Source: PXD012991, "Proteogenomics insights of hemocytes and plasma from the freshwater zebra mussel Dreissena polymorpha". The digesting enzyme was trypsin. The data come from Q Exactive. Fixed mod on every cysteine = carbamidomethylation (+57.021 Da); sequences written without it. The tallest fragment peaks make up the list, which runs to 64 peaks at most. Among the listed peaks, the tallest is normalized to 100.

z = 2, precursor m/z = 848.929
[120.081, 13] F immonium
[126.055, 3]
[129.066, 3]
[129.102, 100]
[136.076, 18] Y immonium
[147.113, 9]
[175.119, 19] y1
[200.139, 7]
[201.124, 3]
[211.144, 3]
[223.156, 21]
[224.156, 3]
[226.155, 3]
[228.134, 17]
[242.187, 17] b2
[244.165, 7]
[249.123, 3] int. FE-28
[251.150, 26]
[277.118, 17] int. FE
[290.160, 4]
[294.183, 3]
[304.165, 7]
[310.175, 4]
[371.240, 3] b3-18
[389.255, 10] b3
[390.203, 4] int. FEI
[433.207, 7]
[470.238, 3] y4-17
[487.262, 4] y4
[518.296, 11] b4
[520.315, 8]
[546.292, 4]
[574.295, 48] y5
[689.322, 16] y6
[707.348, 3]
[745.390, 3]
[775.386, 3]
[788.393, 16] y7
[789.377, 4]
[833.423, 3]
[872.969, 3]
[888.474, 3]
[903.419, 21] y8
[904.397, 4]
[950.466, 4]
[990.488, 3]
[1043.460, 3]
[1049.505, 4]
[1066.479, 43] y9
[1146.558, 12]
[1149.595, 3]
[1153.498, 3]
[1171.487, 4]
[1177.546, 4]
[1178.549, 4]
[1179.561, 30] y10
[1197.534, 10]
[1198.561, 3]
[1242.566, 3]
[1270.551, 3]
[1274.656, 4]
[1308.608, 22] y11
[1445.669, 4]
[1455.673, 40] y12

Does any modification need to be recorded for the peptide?
Modifications to report: none.

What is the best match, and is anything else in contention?
LKFEIYDVDSPSQR
Confidence in the match: confident, 99%

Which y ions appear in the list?
y1, y4, y5, y6, y7, y8, y9, y10, y11 and y12.

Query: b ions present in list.
b2, b3 and b4.

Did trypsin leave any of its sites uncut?
1 missed: after K2.